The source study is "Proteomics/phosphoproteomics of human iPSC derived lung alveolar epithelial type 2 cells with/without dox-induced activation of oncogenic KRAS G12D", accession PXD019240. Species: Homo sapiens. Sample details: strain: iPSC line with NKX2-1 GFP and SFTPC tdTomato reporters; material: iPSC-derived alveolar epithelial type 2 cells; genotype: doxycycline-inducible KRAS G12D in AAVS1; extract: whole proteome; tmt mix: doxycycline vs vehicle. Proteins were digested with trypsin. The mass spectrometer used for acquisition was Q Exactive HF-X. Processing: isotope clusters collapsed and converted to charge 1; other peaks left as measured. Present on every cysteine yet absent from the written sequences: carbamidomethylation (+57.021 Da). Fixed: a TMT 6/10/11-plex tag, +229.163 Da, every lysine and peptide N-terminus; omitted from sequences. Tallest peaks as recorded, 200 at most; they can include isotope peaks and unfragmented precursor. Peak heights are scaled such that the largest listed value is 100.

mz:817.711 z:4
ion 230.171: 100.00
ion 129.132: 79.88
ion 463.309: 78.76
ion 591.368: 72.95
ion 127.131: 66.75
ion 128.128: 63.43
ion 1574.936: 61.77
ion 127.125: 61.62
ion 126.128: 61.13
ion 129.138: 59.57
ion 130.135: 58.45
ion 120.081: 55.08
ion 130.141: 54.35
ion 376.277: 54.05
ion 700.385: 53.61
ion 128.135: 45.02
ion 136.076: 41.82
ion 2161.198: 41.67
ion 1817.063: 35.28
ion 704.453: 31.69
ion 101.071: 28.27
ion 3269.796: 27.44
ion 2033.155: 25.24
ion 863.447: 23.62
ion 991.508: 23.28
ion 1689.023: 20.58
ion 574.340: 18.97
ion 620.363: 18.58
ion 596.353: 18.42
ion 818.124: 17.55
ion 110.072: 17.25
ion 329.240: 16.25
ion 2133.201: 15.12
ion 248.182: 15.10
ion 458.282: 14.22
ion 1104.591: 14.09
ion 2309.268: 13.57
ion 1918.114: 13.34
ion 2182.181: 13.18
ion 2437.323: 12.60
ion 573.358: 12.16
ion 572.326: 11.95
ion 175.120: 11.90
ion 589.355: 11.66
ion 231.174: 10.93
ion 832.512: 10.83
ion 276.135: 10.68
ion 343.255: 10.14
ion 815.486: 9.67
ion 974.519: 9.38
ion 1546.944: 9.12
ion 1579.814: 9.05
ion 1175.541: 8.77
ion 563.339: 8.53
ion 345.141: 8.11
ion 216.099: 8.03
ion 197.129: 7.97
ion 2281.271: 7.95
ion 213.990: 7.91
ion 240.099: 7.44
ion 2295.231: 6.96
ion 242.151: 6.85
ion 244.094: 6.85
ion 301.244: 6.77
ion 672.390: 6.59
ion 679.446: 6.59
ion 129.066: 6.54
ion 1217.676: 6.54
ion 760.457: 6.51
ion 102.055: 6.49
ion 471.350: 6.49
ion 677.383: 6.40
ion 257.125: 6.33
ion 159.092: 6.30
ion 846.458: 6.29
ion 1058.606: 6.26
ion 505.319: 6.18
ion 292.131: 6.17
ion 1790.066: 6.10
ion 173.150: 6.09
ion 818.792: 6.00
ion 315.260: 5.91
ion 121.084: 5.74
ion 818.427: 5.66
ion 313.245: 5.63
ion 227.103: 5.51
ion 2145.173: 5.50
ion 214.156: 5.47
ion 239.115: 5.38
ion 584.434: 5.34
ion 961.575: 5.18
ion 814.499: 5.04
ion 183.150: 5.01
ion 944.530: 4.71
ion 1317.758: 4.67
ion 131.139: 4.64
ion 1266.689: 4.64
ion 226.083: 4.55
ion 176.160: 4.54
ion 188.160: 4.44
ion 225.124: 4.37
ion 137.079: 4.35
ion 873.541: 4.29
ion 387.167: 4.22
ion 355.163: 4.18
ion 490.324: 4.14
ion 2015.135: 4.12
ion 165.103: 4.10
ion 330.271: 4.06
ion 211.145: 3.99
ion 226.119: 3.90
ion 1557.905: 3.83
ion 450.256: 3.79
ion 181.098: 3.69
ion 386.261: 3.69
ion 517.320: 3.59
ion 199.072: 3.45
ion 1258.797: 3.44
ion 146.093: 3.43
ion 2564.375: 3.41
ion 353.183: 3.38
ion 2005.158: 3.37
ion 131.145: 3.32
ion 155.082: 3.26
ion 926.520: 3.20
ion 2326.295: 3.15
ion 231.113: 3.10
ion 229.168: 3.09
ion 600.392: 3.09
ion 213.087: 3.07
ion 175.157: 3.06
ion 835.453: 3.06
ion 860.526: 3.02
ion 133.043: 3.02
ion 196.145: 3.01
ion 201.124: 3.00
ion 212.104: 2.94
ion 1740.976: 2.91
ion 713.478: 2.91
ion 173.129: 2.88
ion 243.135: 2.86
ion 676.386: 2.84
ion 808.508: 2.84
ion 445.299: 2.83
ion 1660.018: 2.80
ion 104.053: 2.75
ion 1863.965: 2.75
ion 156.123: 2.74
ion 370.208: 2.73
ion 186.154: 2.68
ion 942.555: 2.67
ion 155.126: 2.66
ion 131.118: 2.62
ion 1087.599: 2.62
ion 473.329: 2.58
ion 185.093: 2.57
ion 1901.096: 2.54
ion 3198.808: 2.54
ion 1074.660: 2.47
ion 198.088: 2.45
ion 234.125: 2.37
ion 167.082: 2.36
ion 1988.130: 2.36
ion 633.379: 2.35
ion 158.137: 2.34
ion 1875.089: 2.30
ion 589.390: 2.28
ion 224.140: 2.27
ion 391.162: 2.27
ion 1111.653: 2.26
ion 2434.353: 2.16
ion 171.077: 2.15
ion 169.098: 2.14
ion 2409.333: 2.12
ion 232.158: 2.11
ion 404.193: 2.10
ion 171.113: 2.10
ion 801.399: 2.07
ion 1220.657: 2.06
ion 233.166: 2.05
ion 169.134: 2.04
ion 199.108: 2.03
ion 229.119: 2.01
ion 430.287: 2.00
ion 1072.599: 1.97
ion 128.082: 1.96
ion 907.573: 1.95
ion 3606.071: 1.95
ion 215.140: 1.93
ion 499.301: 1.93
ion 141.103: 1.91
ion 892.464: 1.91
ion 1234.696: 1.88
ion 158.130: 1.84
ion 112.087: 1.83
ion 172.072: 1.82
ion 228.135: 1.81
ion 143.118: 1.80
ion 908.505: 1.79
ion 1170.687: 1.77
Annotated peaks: y1 = 376.28, y2 = 463.31, y2^2+ = 232.16, y3 = 591.37, y4 = 704.45, y5 = 832.51, b1 = 329.24, b2 = 458.28, b3 = 572.33, b4 = 700.39, b5 = 863.45, b6 = 991.51, b7 = 1104.59, b8 = 1217.68, b9 = 1574.94, b11 = 1817.06, b12 = 1918.11, b14 = 2161.20, b17 = 2564.38, y2-H2O = 445.30, y3-H2O = 573.36, y3-NH3 = 574.34, y5-H2O = 814.50, y5-NH3 = 815.49, y6-H2O = 942.56, y13-H2O = 2033.16, b9-NH3 = 1557.91, b12-NH3 = 1901.10, b13-NH3 = 2015.14, a1 = 301.24, a2 = 430.29, a4 = 672.39, a5 = 835.45, a9 = 1546.94, a14 = 2133.20, internal TN-H2O = 198.09, internal QL-CO = 214.16, internal LE-CO = 215.14, internal TN = 216.10, internal LE-H2O = 225.12, internal EN-H2O = 226.08, internal QL = 242.15, internal LE = 243.14, internal EN = 244.09, internal QQ = 257.13, internal FQ = 276.14, internal QY = 292.13, internal ETN = 345.14, internal QQL = 370.21, internal NEF = 391.16, internal FQQ = 404.19, internal LK = 471.35, internal LLK = 584.43, internal KLE = 600.39, internal LKLE = 713.48, imm(Q) = 101.07, imm(E) = 102.06, imm(F) = 120.08, imm(Y) = 136.08, whole tag = 230.17, reporter = 126.13, reporter = 127.13, reporter = 127.13, reporter = 128.13, reporter = 128.14, reporter = 129.13, reporter = 129.14, reporter = 130.14, reporter = 130.14, reporter = 131.14, reporter = 131.15, imm(F) isotope = 121.08, imm(Y) isotope = 137.08, whole tag isotope = 231.17
Candidate peptides:
1. VENQYQLLKLETNEFQQLQSK (99%)
Chemical formula: C138[13C]12H242N33[15N]3O44 | Bond coverage: 17 of 20 | Protein's organism: Homo sapiens | Order not shown by the fragments: L10-E11, N13-E14, F15-Q16